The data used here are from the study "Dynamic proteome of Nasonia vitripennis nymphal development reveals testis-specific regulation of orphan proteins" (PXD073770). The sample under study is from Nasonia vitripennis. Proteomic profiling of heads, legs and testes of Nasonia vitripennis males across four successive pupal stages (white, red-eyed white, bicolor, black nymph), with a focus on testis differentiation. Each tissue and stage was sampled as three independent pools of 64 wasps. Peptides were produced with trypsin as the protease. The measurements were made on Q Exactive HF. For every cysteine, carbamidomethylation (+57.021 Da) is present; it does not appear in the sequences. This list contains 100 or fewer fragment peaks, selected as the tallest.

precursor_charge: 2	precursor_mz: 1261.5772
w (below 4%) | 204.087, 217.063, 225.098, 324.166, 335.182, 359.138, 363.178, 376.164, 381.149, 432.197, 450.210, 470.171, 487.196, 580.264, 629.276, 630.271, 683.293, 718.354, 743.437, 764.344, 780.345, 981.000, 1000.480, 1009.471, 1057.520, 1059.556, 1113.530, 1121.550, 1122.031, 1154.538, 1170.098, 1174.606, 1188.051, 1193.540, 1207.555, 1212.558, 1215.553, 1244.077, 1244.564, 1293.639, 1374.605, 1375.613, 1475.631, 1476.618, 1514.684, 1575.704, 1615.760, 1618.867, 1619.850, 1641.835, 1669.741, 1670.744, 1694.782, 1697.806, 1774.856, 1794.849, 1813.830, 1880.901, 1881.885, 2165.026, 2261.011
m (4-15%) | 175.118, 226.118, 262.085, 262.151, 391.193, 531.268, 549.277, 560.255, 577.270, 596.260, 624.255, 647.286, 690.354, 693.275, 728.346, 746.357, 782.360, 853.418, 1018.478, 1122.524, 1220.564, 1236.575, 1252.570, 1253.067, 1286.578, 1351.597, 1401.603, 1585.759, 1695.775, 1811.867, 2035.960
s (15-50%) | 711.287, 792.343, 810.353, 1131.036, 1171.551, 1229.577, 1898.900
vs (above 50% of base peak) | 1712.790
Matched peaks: 1712.790 (y(14)); 810.353 (b(7)); 1229.577 (p-CH4SO++); 1898.900 (y(16)); 792.343 (b(7)-H2O); 1171.551 (y(9)); 1131.036 (y(19)++); 711.287 (b(6)); 1286.578 (y(10)); 1811.867 (y(15)); 1253.067 (p-NH3++); 624.255 (b(5)); 746.357 (b(7)-CH4SO); 1401.603 (y(11)); 262.151 (y(2)); 2035.960 (y(17)); 1252.570 (p-H2O++); 596.260 (a(5)); 693.275 (b(6)-H2O); 1018.478 (y(17)++); 549.277 (int PQHSV); 577.270 (y(4)); 262.085 (b(2)); 560.255 (b(5)-CH4SO); 1122.524 (y(19)-NH3++); 1695.775 (y(14)-NH3); 782.360 (a(7)); 647.286 (b(6)-CH4SO); 853.418 (y(6)); 690.354 (y(5)); 226.118 (int PQ); 391.193 (y(3)); 175.118 (y(1)); 1351.597 (b(12)); 1236.575 (b(11)); 487.196 (b(4)); 363.178 (int PQH); 1694.782 (y(14)-H2O); 1881.885 (y(16)-NH3); 1057.520 (y(8)); 1514.684 (y(12)); 1122.031 (y(19)-H2O++); 450.210 (int PQHS); 1121.550 (b(10)); 2261.011 (b(19)); 1009.471 (y(17)-H2O++); 470.171 (b(4)-NH3); 225.098 (int HS); 324.166 (int HSV); 1154.538 (y(9)-NH3); 683.293 (a(6)); 1670.744 (b(15) iso1); 1188.051 (y(20)++); 1000.480 (y(7)); 359.138 (b(3)); 1880.901 (y(16)-H2O); 1794.849 (y(15)-NH3); 1669.741 (b(15))
Best candidate: M(+15.99)NPQHSVPTIDDNGFYLWESR [99%]
PTMs: oxidation on M1 | Calculated mass: 2521.1332 Da | Bond coverage: 19 of 20 | Source protein: Uncharacterized protein (100114423, A0A7M6UDL5) | Position in protein: 48-68 | Organism: Nasonia vitripennis | Measured neutral mass: 2521.140 Da | Stretches of unproven order: P8-T9